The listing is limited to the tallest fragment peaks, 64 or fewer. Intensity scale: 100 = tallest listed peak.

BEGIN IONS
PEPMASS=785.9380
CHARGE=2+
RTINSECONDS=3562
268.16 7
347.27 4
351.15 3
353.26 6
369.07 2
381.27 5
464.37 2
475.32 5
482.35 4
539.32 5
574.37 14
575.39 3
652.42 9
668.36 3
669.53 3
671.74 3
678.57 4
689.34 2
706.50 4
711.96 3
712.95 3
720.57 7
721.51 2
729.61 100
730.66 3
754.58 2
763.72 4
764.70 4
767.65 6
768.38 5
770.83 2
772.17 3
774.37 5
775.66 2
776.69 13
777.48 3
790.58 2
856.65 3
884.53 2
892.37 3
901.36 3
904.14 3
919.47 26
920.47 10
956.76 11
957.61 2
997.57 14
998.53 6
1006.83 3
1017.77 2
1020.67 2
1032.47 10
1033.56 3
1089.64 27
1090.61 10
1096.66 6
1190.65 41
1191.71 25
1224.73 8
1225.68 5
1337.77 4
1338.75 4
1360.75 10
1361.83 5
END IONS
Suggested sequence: IPGITGIETDVQLSK
Posterior probability: 99%
Modified residues: none
Theoretical neutral mass: 1569.8614 Da
Error: +0.0 ppm
Explained intensity: 78%
Bonds covered: 13 of 14
Protein match: Glycerophosphoryl diester phosphodiesterase (SAMN02745229_02764, A0A1M5ZW82)
Position in protein: 370-384
Species: Butyrivibrio fibrisolvens
Identified fragments:
268.16  b3
347.27  y3
353.26  a4
381.27  b4
464.37  b5-H2O
475.32  y4
482.35  b5
539.32  b6
574.37  y5
575.39  y5 isotope
652.42  b7
689.34  y6
729.61  y14++
776.69  precursor-H2O++
790.58  y7
919.47  y8
920.47  y8 isotope
997.57  b10
998.53  b10 isotope
1032.47  y9
1033.56  y9 isotope
1089.64  y10
1090.61  y10 isotope
1096.66  b11
1190.65  y11
1191.71  y11 isotope
1224.73  b12
1225.68  b12 isotope
1337.77  b13
1338.75  b13 isotope
1360.75  y13
1361.83  y13 isotope

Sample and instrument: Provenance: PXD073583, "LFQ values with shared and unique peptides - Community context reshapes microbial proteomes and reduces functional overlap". Conditions of this sample: medium: YCFA medium. Digest: trypsin. MS2 fragmentation method: CID. Fragment tolerance: 0.5 m/z.